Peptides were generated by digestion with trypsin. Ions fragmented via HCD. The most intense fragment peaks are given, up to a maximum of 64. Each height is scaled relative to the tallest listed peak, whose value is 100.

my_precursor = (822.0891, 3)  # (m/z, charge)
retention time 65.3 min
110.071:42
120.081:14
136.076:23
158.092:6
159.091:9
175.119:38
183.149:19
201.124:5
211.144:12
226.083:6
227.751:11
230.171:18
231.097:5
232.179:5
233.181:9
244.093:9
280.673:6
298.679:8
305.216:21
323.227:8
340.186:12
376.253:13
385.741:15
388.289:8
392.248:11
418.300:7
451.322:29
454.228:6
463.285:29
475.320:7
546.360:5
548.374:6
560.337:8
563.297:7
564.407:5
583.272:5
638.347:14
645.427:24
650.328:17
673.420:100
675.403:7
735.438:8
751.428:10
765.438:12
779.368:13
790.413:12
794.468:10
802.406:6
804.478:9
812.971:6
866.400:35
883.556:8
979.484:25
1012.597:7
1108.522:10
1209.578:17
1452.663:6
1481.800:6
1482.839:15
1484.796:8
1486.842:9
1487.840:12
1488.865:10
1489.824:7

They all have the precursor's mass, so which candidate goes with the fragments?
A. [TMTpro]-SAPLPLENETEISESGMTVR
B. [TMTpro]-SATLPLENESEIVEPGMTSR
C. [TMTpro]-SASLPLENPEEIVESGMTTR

Chosen: A ([TMTpro]-SAPLPLENETEISESGMTVR). Ion matches (b and y): 15 for A, 3 for B and 3 for C.

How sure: secure
Annotated peaks: 673.42: b4; 175.12: y1; 866.40: y8; 463.29: b2; 979.48: y9; 645.43: a4; 305.22: whole tag; 650.33: y6; 1209.58: y11; 779.37: y7; 340.19: int PLE; 392.25: b1; 1108.52: y10; 560.34: b3; 883.56: b6; 563.30: y5; 1012.60: b7; 158.09: y1-NH3; 1452.66: y13; 454.23: int PLEN; 583.27: int PLENE